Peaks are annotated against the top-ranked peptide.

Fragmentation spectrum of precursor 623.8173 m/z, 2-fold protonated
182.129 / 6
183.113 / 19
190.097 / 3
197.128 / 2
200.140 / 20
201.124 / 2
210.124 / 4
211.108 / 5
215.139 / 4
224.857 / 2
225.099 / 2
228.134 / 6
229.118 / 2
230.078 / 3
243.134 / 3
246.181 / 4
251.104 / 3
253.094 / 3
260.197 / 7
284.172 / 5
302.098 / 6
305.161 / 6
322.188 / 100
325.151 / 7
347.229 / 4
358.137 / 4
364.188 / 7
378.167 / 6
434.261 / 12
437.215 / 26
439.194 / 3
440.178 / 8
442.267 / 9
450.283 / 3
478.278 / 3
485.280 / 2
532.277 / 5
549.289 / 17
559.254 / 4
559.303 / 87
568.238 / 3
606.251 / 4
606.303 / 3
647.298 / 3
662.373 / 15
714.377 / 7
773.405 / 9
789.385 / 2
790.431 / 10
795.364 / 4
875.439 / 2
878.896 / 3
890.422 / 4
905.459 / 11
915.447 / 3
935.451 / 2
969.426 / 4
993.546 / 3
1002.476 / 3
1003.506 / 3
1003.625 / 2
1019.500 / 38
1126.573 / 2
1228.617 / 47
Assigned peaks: 260.20 is y2; 347.23 is y3; 434.26 is y4; 549.29 is y5; 662.37 is y6; 790.43 is y7; 905.46 is y8; 1019.50 is y9; 228.13 is b2; 773.41 is y7-NH3; 1002.48 is y9-NH3; 210.12 is b2-H2O; 211.11 is b2-NH3; 325.15 is b3-NH3; 439.19 is b4-H2O; 440.18 is b4-NH3; 568.24 is b5-NH3; 795.36 is b7-H2O; 969.43 is b9-H2O; 200.14 is a2; 358.14 is internal-NDQ
Top hit: QVNDQLDSSIK, probability 0.99
Molecular formula: C51H87N15O21; Calculated monoisotopic mass: 1245.6201 Da; Mass error: -0.0 ppm; Intensity explained: 31%; Backbone bonds with an ion: 8 of 10; Species: Saccharomyces cerevisiae; Residues whose order the peaks leave open: Q1-V2, I10-K11

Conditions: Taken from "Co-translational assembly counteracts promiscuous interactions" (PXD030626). The material is from Saccharomyces cerevisiae. Recorded for this sample: material: affinity pull-down eluate. The protease here was trypsin. These spectra were measured on Orbitrap Fusion Lumos. The software merged each recognised isotope cluster into one peak at charge 1.